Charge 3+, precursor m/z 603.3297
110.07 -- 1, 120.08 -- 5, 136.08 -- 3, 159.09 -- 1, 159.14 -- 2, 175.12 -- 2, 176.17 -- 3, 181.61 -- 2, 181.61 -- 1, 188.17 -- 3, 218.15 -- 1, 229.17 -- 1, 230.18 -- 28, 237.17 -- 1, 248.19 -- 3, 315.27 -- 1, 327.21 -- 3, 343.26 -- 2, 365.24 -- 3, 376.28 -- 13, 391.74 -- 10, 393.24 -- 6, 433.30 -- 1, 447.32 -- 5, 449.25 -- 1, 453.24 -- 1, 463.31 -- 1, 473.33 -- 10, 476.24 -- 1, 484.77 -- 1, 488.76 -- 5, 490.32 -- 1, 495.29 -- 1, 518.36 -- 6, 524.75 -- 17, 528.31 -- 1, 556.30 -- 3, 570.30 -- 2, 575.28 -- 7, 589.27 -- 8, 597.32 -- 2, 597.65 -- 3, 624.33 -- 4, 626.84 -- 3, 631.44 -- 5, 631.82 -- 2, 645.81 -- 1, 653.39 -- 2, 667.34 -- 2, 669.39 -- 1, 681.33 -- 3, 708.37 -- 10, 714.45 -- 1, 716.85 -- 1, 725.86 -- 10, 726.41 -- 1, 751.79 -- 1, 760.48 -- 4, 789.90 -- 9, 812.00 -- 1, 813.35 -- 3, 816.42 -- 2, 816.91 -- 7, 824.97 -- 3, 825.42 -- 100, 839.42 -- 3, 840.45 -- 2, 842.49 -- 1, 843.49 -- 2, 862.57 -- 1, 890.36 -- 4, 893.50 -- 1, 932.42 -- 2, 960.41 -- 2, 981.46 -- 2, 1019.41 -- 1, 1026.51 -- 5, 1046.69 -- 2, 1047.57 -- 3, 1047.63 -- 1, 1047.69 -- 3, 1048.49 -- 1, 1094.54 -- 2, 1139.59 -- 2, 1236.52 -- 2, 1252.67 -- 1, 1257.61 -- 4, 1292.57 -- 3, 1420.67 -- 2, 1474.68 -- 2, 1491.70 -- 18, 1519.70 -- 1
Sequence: [+229.1629]-YYLGNADEIAAK[+229.1629] + a sodium ion in place of a proton (+21.982 Da) (site open)
Estimated probability: 0.90
Organism: Escherichia coli; Measured neutral mass: 1806.967 Da
Fragment matches:
imm Y: 136.08
a1: 365.24
y1: 376.28
b1: 393.24
y2: 447.32
y6(2+): 449.25
y7(2+): 484.77
y3: 518.36
a2: 528.31
b2: 556.30
y9(2+): 570.30
p-H2O(3+): 597.32
p-NH3(3+): 597.65
y10(2+): 626.84
y4: 631.44
b3: 669.39
y11(2+): 708.37
b4: 726.41
y5: 760.48
b5: 840.45
b7: 1048.49
y9: 1139.59
y10: 1252.67

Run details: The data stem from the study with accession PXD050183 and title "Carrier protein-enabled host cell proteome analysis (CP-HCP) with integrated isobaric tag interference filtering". The sample under study is from Escherichia coli. The proteins had been digested by trypsin. Data were collected with HCD fragmentation on Orbitrap Fusion.